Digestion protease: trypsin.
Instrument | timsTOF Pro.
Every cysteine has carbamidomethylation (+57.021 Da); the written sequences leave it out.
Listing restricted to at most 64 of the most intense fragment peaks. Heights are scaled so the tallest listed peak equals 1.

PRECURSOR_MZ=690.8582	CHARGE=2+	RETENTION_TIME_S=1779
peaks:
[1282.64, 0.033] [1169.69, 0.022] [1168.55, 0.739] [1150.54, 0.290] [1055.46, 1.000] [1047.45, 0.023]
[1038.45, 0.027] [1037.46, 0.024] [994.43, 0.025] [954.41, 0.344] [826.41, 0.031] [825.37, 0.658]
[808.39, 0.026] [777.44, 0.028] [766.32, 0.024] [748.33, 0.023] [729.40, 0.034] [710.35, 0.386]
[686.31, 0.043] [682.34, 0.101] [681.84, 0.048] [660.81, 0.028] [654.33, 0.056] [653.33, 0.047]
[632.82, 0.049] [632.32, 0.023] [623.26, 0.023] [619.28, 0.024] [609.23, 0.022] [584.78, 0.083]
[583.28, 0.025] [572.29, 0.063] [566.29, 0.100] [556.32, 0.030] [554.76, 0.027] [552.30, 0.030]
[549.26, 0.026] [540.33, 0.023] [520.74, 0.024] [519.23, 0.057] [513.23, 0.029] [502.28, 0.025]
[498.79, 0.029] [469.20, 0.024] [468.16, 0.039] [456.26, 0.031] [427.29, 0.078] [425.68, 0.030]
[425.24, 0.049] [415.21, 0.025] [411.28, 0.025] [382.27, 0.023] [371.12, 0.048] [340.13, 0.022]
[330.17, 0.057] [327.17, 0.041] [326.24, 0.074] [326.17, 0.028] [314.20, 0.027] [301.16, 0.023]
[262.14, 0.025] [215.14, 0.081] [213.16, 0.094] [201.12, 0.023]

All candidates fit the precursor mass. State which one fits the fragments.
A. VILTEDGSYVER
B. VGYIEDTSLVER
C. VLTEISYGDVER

Best fit: A
b and y ions with a match: 11 for A, 0 for B and 5 for C.

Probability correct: 99%
Peak annotations: b2 (213.16); b3 (326.24); b4 (427.29); y8-NH3²⁺ (469.20); y9-H2O²⁺ (519.23); y4-NH3 (549.26); y4 (566.29); y10²⁺ (584.78); y11-H2O²⁺ (632.32); y5 (653.33); prec-H2O²⁺ (681.84); prec-NH3²⁺ (682.34); y6 (710.35); y7 (825.37); y8 (954.41); y9-H2O (1037.46); y9 (1055.46); y10-H2O (1150.54); y10 (1168.55)